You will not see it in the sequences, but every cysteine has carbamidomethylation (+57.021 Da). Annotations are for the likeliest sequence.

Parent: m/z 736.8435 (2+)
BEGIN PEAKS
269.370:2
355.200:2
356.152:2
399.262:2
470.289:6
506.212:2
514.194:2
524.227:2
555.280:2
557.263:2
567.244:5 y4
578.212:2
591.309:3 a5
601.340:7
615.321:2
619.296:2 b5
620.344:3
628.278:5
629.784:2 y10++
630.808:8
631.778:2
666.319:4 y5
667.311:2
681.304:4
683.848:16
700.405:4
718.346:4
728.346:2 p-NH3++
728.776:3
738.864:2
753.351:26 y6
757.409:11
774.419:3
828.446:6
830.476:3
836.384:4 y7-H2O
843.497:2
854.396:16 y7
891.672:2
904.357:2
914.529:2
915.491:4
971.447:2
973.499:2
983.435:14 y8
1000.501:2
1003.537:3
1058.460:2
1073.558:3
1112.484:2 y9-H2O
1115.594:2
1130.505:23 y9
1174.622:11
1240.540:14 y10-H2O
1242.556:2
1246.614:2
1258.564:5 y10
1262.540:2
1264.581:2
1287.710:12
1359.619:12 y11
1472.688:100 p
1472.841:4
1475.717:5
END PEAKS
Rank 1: LTQFETSVDNYR (0.99)
Modifications: none
Calculated mass: 1471.6943 Da
Error: -14.8 ppm
Bond coverage: 8 of 11
Species: Periconia digitata

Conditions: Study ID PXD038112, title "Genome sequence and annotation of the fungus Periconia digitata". The sample originates from Periconia digitata. Experimental condition: strain: Y3 (CNCM I-4278); material: mycelium. Peptides were generated by digestion with trypsin. Note that the instrument was timsTOF Pro.